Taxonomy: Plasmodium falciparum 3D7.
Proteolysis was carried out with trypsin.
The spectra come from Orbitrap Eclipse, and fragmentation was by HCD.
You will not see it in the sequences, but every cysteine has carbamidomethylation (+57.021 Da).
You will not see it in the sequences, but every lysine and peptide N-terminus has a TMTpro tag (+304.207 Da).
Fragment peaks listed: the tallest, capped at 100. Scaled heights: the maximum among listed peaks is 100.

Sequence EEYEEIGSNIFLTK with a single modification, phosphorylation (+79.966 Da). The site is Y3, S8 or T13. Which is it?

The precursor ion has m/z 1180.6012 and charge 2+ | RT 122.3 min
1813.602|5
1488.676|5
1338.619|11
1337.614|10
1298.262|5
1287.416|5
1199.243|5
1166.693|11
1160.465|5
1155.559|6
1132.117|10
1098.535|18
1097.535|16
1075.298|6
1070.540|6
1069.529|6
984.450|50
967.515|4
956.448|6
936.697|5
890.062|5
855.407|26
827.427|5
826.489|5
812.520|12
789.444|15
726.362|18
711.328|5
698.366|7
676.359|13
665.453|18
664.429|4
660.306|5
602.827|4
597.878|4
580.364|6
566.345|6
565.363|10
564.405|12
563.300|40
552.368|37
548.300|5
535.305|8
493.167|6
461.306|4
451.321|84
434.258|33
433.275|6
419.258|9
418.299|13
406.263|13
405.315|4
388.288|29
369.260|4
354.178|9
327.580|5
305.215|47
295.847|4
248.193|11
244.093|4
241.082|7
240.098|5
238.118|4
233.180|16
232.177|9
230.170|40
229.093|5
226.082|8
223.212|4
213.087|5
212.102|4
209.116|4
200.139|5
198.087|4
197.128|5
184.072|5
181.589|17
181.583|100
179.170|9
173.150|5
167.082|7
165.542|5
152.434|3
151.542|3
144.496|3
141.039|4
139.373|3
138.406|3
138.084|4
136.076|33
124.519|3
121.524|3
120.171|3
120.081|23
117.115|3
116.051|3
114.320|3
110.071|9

Putting the modification on S8 matches b3 at 726.362, b4 at 855.407 and b5 at 984.450; putting it on Y3 does not. For y2 at 552.368, y3 at 665.453 and y4 at 812.520, S8 gives a match and placement on T13 gives none. The residue carrying it is S8: EEYEEIGS[Phospho]NIFLTK.

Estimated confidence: high, 99%
Peak labels: imm(F) 120.081 | imm(Y) 136.076 | whole tag 305.215 | a1 406.263 | b1 434.258 | y1 451.321 | a2 535.305 | y2 552.368 | b2 563.300 | y3 665.453 | a3 698.366 | b3 726.362 | y4 812.520 | b4 855.407 | a5 956.448 | b5 984.450 | b6 1097.535 | b6 isotope 1098.535 | b9-H3PO4 1337.614 | b9-H3PO4 isotope 1338.619